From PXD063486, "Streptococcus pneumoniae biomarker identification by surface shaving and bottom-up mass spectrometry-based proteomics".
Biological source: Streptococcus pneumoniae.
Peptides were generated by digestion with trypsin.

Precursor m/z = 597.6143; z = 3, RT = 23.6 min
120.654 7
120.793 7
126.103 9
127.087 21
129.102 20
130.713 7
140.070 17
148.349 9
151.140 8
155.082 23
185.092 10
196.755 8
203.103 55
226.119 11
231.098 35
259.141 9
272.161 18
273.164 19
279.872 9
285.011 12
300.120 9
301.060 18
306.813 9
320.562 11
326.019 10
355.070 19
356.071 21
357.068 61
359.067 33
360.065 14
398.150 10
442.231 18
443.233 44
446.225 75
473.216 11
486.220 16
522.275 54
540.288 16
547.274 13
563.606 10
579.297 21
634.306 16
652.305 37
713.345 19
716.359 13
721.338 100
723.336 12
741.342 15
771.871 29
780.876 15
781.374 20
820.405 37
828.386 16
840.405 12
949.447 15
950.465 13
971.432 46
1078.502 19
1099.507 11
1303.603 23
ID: TEEKPQEEVSSTPSDK
Confidence in the match: almost certain
Alternatives: none in contention
Elemental formula: C73H119N19O33
Precursor error: -0.4 ppm
Protein: Beta-N-acetylhexosaminidase (strH, P49610)
Neutral mass: 1789.821 Da
Order not fixed by the main ion series: T1-E2, P5-Q6, P13-K16
Fragment matches:
m/z 129.102: y1-H2O
m/z 185.092: internal PS
m/z 203.103: a2
m/z 226.119: internal PQ
m/z 231.098: b2
m/z 300.120: internal PSD
m/z 446.225: y4
m/z 486.220: b8²⁺
m/z 547.274: y5
m/z 634.306: y6
m/z 652.305: y12²⁺
m/z 713.345: b6
m/z 716.359: y13²⁺
m/z 721.338: y7
m/z 771.871: y14-H2O²⁺
m/z 780.876: y14²⁺
m/z 781.374: y14²⁺ isotope
m/z 820.405: y8
m/z 949.447: y9
m/z 971.432: b8
m/z 1303.603: y12